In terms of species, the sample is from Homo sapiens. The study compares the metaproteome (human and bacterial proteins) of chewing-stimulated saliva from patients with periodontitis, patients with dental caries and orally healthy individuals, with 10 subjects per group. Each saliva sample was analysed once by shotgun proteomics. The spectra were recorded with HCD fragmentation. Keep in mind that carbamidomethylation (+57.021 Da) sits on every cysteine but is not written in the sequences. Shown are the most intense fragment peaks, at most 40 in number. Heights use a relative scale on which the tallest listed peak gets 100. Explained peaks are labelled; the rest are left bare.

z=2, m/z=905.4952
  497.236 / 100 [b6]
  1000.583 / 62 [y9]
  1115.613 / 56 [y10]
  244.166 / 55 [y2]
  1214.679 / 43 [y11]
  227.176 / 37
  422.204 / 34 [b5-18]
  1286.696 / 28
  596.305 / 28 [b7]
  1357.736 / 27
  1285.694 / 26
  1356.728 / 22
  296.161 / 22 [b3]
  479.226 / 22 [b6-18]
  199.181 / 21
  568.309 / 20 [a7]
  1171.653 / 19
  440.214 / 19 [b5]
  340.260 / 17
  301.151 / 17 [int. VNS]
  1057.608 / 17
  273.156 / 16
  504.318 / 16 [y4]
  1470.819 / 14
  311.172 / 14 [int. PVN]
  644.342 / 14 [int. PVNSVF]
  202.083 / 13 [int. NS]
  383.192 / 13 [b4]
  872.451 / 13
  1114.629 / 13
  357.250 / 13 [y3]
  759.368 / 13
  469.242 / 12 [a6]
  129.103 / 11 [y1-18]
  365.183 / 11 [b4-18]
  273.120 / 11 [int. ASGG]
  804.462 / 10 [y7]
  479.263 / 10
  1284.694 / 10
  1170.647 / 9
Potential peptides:
#1 [Gln->pyro-Glu]-QIASGGVVDPVNSVFLPK 0.99
Molecular formula: C83H132N20O25
Calculated mass: 1808.9672 Da
Precursor error: +4.7 ppm
Backbone bonds with an ion: 11 of 17
From protein: Desmoplakin (DSP, P15924)
Observed mass: 1808.976 Da